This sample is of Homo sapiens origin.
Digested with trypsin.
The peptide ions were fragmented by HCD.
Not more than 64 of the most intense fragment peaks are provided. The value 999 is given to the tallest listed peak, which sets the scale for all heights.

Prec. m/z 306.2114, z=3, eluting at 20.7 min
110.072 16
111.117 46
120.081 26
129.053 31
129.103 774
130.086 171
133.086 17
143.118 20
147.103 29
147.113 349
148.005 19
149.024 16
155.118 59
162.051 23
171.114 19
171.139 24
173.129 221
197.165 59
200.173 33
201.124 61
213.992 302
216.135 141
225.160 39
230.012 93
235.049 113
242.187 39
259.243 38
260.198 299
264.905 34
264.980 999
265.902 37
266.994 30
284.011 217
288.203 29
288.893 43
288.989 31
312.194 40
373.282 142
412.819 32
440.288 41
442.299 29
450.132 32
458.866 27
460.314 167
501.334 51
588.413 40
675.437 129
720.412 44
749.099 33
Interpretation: KLSKSLLK, almost certain
Calculated mass: 915.6117 Da | Mass error: +0.7 ppm | Intensity explained: 43% | Protein match: Copine-4 (CPNE4, Q96A23) | Position in protein: 126-133 | Order not fixed by the main ion series: K1-L2
Peaks accounted for:
| m/z | ion |
|---|---|
| 129.103 | y1-H2O |
| 130.086 | y1-NH3 |
| 147.113 | y1 |
| 225.160 | b2-NH3 |
| 242.187 | b2 |
| 260.198 | y2 |
| 312.194 | b3-NH3 |
| 373.282 | y3 |
| 440.288 | b4-NH3 |
| 442.299 | y4-H2O |
| 460.314 | y4 |
| 588.413 | y5 |
| 675.437 | y6 |